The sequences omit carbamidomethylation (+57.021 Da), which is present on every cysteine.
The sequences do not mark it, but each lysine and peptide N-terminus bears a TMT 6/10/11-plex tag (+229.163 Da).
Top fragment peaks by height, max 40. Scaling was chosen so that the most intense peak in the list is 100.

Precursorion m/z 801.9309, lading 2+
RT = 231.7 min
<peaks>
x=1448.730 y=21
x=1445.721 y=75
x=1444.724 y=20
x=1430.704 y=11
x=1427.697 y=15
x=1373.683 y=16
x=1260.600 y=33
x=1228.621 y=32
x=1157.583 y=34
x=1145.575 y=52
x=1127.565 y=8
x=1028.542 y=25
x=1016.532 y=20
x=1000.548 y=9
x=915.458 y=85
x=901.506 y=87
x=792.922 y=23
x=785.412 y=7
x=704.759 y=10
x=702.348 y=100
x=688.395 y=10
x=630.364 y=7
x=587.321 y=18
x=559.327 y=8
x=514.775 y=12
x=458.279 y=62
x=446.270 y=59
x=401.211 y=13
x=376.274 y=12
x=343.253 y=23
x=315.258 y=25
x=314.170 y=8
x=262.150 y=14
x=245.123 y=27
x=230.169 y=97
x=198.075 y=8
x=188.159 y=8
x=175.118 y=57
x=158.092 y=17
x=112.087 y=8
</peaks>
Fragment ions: 112.087 (immonium R-NH3), 158.092 (y1-NH3), 175.118 (y1), 230.169 (intact tag), 245.123 (y2-NH3), 262.150 (y2), 314.170 (int. LEA), 315.258 (a1), 343.253 (b1), 446.270 (y4), 458.279 (b2), 559.327 (a3), 587.321 (b3), 688.395 (y6), 702.348 (b4), 785.412 (y7-NH3), 792.922 (precursor-H2O^2+), 901.506 (y8), 915.458 (b6), 1000.548 (a7), 1016.532 (y9), 1028.542 (b7), 1127.565 (y10-H2O), 1145.575 (y10), 1157.583 (b8), 1228.621 (b9), 1260.600 (y11)
Top candidate: LDEDVNLEAISR [0.99]
Modifications: only the fixed ones; Molecular formula: C65[13C]4H116N17[15N]O25; Calculated monoisotopic mass: 1601.8464 Da; Share of listed intensity explained: 81%; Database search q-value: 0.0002; Protein: Uncharacterized protein (CHLRE_06g269950v5, A8HW56); Location: 397-408; Neutral mass: 1601.847 Da

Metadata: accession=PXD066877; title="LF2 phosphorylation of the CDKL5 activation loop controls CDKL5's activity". The material is from Chlamydomonas reinhardtii. Protease used: trypsin. Fragmentation type: HCD.